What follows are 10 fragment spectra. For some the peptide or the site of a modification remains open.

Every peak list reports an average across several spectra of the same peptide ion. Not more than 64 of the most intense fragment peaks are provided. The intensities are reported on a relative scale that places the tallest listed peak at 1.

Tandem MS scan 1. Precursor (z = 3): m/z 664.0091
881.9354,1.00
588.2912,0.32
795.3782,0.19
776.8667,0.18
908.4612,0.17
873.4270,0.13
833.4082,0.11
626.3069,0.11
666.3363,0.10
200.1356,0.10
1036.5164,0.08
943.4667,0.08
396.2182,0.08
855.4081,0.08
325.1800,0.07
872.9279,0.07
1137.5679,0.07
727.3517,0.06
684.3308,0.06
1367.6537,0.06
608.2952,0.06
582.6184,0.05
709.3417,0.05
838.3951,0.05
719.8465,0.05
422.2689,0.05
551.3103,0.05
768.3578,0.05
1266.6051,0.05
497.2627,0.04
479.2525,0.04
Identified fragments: 422.27: y3 +FKK, 551.31: y4 +E, 666.34: y5 +D, 795.38: y6 +E, 908.46: y7 +L, 1036.52: y8 +Q, 1137.57: y9 +T, 1266.61: y10 +E, 1367.65: y11 +T, 684.33: y11²⁺, 719.85: y12²⁺ +A, 776.87: y13²⁺ +N, 833.41: y14²⁺ +L, 881.94: y15²⁺ +P, 588.29: y15³⁺, 325.18: b3 +NLP, 768.36: y13-NH3²⁺, 872.93: y15-H2O²⁺, 873.43: y15-NH3²⁺, 200.14: a2, 396.22: PLNA internal, 497.26: PLNAT internal, 626.31: PLNATE internal
Proposed peptides:
1. NLPLNATETQLEDEFKK | almost certain
Mods: none; Monoisotopic mass: 1989.0055 Da; Intensity explained: 87%; Residues whose order the peaks leave open: N1-L2, F15-K17

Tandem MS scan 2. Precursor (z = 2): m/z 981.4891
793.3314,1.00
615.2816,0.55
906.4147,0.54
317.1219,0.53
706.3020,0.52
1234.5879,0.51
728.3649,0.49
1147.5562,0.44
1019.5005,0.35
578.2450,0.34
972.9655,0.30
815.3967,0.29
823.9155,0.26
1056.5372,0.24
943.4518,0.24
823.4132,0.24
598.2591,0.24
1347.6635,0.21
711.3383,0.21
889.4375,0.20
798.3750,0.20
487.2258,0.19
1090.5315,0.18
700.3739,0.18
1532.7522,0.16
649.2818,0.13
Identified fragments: 578.25: y5, 649.28: y6 +A, 706.30: y7 +G, 793.33: y8 +S, 906.41: y9 +I, 1019.50: y10 +L, 1090.53: y11 +A, 1147.56: y12 +G, 1234.59: y13 +S, 1347.66: y14 +L, 1532.75: y17 +GGA, 823.41: y18²⁺ +I, 317.12: b3 +NAM, 487.23: b5 +IG, 615.28: b7 +GA, 728.36: b8 +L, 815.40: b9 +S, 943.45: b11 +GA, 1056.54: b12 +L, 598.26: b7-NH3, 711.34: b8-NH3, 798.38: b9-NH3, 700.37: a8, 972.97: prec-NH3²⁺, 823.92: y18²⁺ iso1
Proposed peptides:
1. NAMIGGALSGALISGASNSDR | almost certain
Mods: none; Monoisotopic mass: 1960.9636 Da; Intensity explained: 98%; Residues whose order the peaks leave open: N1-M3, G6-A7, S17-R21

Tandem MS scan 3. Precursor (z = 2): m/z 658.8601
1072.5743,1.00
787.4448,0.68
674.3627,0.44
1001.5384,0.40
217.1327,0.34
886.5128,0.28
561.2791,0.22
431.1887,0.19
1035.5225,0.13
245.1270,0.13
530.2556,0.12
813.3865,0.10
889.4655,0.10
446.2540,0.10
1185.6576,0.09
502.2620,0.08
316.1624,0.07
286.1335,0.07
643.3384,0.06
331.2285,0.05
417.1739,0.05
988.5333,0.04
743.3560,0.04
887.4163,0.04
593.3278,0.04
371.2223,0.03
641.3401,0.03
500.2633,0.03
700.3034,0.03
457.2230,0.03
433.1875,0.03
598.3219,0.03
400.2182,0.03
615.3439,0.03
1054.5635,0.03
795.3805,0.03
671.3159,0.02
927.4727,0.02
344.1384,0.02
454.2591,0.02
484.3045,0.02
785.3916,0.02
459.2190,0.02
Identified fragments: 331.23: y3 +ALK, 446.25: y4 +D, 561.28: y5 +D, 674.36: y6 +L, 787.44: y7 +L, 886.51: y8 +V, 1001.54: y9 +D, 1072.57: y10 +A, 1185.66: y11 +I, 593.33: y11²⁺, 245.13: b2 +MI, 316.16: b3 +A, 431.19: b4 +D, 530.26: b5 +V, 643.34: b6 +L, 1054.56: y10-H2O, 217.13: a2, 502.26: a5, 615.34: a6, 286.13: ADV internal, 344.14: LDD internal, 457.22: LLDD internal
Proposed peptides:
1. MIADVLLDDALK | almost certain
Mods: none; Monoisotopic mass: 1315.7057 Da; Intensity explained: 84%; Residues whose order the peaks leave open: A10-K12

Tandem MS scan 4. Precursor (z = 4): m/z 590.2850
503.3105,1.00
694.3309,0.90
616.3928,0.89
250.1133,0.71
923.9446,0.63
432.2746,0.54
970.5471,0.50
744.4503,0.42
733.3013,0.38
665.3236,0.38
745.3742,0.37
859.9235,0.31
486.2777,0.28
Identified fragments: 432.27: y4, 503.31: y5 +A, 616.39: y6 +L, 744.45: y7 +Q, 970.55: y9 +PE, 745.37: y13²⁺, 923.94: y16²⁺ +EEV, 665.32: y17³⁺ +F, 694.33: y18³⁺ +S, 250.11: a2
Proposed peptides:
1. NYSFEEVNHHMPEQLATIAK | highly likely
Mods: none; Monoisotopic mass: 2357.1110 Da; Intensity explained: 87%; Residues whose order the peaks leave open: N1-Y2, E5-V7, N8-M11, P12-E13, T17-K20

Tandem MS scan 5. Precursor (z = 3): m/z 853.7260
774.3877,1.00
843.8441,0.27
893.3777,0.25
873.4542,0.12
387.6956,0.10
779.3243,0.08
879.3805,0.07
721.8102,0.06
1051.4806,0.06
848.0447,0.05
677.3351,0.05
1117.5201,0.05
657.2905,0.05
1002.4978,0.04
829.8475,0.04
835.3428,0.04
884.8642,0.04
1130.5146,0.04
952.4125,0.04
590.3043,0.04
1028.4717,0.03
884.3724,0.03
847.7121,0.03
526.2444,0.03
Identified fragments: 590.30: y6, 677.34: y7 +S, 774.39: y8 +P, 387.70: y8²⁺, 873.45: y9 +V, 1002.50: y10 +E, 1117.52: y11 +D, 1028.47: y19²⁺, 1130.51: y21²⁺ +GF, 952.41: b9, 1051.48: b10 +V, 526.24: b10²⁺, 657.29: b12²⁺ +FD, 721.81: b13²⁺ +E, 779.32: b14²⁺ +D, 843.84: b15²⁺ +E, 893.38: b16²⁺ +V, 835.34: b8-H2O, 884.37: b16-H2O²⁺, 884.86: b16-NH3²⁺, 847.71: prec-H2O³⁺, 848.04: prec-NH3³⁺
Proposed peptides:
1. NNAGFPHN(+0.98)VVFDEDEVPSGVDATK | more likely than not
2. N(+0.98)NAGFPHNVVFDEDEVPSGVDATK | less likely
3. NN(+0.98)AGFPHNVVFDEDEVPSGVDATK | less likely
Positional isomers that this scan does not fully resolve.

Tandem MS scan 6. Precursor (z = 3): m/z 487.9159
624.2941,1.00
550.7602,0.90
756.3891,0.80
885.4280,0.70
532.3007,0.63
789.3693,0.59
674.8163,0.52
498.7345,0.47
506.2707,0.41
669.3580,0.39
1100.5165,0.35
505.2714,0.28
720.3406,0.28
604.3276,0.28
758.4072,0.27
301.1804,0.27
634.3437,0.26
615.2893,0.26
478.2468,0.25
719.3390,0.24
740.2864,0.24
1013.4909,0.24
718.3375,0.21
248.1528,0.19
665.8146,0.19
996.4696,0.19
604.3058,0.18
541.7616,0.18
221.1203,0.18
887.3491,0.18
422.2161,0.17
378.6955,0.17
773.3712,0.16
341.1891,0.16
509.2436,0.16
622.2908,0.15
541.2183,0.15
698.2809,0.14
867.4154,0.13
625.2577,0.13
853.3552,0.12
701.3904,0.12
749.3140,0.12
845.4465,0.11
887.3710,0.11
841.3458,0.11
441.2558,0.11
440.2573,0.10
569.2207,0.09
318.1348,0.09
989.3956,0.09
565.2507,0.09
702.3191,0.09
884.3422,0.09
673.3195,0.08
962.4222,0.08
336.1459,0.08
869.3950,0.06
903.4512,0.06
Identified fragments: 248.15: y2 +TK, 532.30: y5 +GNI, 669.36: y6 +H, 756.39: y7 +S, 378.70: y7²⁺, 885.43: y8 +E, 1013.49: y9 +Q, 1100.52: y10 +S, 550.76: y10²⁺, 624.29: y11²⁺ +F, 674.82: y12²⁺ +T, 867.42: y8-H2O, 498.73: y9-NH3²⁺, 541.76: y10-H2O²⁺, 615.29: y11-H2O²⁺, 665.81: y12-H2O²⁺, 318.13: TFS-H2O internal, 336.15: TFS internal
Proposed peptides:
1. LTFSQESHGNITK | almost certain
Mods: none; Monoisotopic mass: 1460.7260 Da; Intensity explained: 50%; Residues whose order the peaks leave open: G9-I11, T12-K13

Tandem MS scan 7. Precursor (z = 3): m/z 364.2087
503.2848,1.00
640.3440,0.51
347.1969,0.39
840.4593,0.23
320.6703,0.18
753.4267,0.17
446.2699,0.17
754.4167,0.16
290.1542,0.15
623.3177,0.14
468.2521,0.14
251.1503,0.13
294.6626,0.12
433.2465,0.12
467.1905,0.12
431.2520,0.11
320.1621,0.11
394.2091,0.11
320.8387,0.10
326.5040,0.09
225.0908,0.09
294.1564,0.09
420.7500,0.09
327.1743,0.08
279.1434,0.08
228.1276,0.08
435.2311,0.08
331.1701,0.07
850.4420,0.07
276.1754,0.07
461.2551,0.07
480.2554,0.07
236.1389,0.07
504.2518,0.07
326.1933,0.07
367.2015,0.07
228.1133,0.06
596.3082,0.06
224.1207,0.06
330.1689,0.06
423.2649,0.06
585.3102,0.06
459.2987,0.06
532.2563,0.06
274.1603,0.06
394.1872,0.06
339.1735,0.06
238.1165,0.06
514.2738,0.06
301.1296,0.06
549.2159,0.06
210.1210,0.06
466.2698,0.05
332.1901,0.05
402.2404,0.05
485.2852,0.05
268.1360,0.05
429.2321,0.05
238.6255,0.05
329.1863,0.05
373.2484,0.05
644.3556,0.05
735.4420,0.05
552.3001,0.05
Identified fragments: 276.18: y2 +TR, 347.20: y3 +A, 446.27: y4 +V, 503.28: y5 +G, 640.34: y6 +H, 320.67: y6²⁺, 753.43: y7 +L, 840.46: y8 +S, 420.75: y8²⁺, 251.15: b2 +LH, 294.66: b5²⁺ +SLH, 329.19: y3-H2O, 330.17: y3-NH3, 429.23: y4-NH3, 485.29: y5-H2O, 623.32: y6-NH3, 735.44: y7-H2O, 480.26: y9-H2O²⁺, 320.16: b3-H2O, 433.25: b4-H2O, 225.09: HS internal, 228.13: GVA internal, 294.16: HGV internal
Proposed peptides:
1. LHSLHGVATR | almost certain
Mods: none; Monoisotopic mass: 1089.6043 Da; Intensity explained: 57%; Taxon: Zea mays; Residues whose order the peaks leave open: L1-H2, T9-R10

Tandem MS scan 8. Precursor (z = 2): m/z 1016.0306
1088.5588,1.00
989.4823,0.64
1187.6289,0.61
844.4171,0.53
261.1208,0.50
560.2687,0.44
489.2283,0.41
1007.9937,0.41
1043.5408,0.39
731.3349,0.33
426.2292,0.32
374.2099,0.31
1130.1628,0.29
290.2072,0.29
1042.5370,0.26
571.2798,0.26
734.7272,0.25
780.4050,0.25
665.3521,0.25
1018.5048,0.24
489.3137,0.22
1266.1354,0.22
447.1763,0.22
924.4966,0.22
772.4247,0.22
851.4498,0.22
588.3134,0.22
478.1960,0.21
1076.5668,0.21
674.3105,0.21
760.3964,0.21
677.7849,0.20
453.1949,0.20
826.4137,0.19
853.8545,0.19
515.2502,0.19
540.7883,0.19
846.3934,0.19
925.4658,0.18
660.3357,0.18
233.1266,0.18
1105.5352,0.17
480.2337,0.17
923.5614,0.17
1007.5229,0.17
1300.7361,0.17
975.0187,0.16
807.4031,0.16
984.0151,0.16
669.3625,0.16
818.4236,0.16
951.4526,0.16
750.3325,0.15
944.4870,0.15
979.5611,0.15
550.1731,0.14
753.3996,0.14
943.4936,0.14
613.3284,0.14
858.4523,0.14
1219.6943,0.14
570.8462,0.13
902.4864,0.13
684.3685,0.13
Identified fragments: 989.48: y9, 1088.56: y10 +V, 1187.63: y11 +V, 1300.74: y12 +I, 261.12: b2 +M(+15.99)L, 374.21: b3 +L, 489.23: b4 +D, 560.27: b5 +A, 674.31: b7 +GG, 731.33: b8 +G, 844.42: b9 +I, 943.49: b10 +V, 1042.54: b11 +V, 826.41: b9-H2O, 925.47: b10-H2O, 233.13: a2, 984.02: prec-CH4SO²⁺, 1007.52: prec-NH3²⁺, 944.49: b10 iso1
Proposed peptides:
1. M(+15.99)LLDAGGGIVVTNDGNSILR | highly likely
Mods: oxidation on M1; Monoisotopic mass: 2030.0466 Da; Intensity explained: 42%; Residues whose order the peaks leave open: M1-L2, T12-R20

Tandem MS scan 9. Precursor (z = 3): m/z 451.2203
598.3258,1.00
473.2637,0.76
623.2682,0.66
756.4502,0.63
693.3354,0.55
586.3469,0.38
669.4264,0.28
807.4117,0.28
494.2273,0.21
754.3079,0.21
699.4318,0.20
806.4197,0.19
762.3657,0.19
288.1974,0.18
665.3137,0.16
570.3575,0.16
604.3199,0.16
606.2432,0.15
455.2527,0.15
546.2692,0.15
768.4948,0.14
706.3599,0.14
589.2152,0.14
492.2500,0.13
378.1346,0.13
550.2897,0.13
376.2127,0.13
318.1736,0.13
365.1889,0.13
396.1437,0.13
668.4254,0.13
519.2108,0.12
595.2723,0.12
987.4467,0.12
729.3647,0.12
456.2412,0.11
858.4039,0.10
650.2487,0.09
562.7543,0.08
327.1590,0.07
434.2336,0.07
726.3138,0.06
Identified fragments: 288.20: y2 +LR, 598.33: y4 +FY, 729.36: y5 +M, 858.40: y6 +E, 987.45: y7 +E, 562.75: y8²⁺ +H, 365.19: b3 +NIH, 494.23: b4 +E, 623.27: b5 +E, 754.31: b6 +M, 434.23: y3-NH3, 606.24: b5-NH3, 595.27: a5, 726.31: a6, 378.13: HEE-H2O internal, 396.14: HEE internal
Proposed peptides:
1. NIHEEMFYLR | almost certain
Mods: none; Monoisotopic mass: 1350.6391 Da; Intensity explained: 38%; Residues whose order the peaks leave open: N1-I2, F7-Y8, L9-R10

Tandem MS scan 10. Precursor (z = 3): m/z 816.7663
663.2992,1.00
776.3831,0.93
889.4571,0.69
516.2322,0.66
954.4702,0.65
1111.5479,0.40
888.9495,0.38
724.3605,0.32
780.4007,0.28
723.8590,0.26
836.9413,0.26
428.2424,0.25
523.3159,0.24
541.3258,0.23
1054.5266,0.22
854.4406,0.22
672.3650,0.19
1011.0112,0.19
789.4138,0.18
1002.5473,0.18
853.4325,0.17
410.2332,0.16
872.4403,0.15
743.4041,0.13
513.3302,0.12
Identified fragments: 516.23: y4, 663.30: y5 +F, 776.38: y6 +L, 889.46: y7 +L, 1002.55: y8 +I, 853.43: y14²⁺, 888.95: y15²⁺ +A, 954.47: y16²⁺ +M, 1011.01: y17²⁺ +L, 1054.53: y18²⁺ +S, 1111.55: y19²⁺ +N, 428.24: b4, 541.33: b5 +L, 672.37: b6 +M, 743.40: b7 +A, 872.44: b8 +E, 723.86: b13²⁺, 780.40: b14²⁺ +I, 836.94: b15²⁺ +L, 410.23: b4-H2O, 523.32: b5-H2O, 854.44: b8-H2O, 513.33: a5, 724.36: b13²⁺ iso1
Proposed peptides:
1. LINSLMAEGKPYEILLFPDER | almost certain
Mods: none; Monoisotopic mass: 2447.2770 Da; Intensity explained: 98%; Residues whose order the peaks leave open: G9-E13, P18-R21

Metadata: Species of origin: Zea mays. How were the ions fragmented? By CID.